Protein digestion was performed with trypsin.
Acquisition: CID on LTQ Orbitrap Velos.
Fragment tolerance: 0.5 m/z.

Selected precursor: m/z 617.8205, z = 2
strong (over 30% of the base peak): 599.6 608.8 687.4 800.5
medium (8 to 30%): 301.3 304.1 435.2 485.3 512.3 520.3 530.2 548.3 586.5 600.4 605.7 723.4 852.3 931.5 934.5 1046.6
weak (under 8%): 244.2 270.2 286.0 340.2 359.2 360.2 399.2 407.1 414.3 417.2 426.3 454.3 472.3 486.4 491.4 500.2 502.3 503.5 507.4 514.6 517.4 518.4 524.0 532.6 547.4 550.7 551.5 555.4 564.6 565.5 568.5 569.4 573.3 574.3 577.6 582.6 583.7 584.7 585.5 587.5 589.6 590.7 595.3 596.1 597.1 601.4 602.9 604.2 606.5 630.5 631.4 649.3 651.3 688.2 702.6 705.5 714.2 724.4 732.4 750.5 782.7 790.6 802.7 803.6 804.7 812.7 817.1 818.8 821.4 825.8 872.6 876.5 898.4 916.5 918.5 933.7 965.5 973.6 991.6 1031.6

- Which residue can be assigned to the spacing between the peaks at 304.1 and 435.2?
  Here the gap is 131.1, a match for methionine (M) with its residue mass of 131.0.

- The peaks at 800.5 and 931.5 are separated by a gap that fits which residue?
  For a gap of 131.0, the match is methionine (M), with residue mass 131.0.

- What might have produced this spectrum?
  STDMITTAIGPK
Est. probability: 0.99

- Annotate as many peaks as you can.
  y2+ at 244.2 | y3+ at 301.3 | b3+ at 304.1 | y4+ at 414.3 | b4-H2O+ at 417.2 | b4+ at 435.2 | y5+ at 485.3 | y5+ isotope at 486.4 | a5+ at 520.3 | b5-H2O+ at 530.2 | b5+ at 548.3 | y6-NH3+ at 569.4 | y6+ at 586.5 | y6+ isotope at 587.5 | precursor-H2O++ at 608.8 | b6-H2O+ at 631.4 | b6+ at 649.3 | y7+ at 687.4 | b7-H2O+ at 732.4 | y8+ at 800.5 | b8+ at 821.4 | b9-H2O+ at 916.5 | y9+ at 931.5 | b9+ at 934.5 | y10+ at 1046.6

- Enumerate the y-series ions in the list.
  y2, y3, y4, y5, y6, y7, y8, y9 and y10.

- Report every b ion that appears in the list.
  b3, b4, b5, b6, b8 and b9.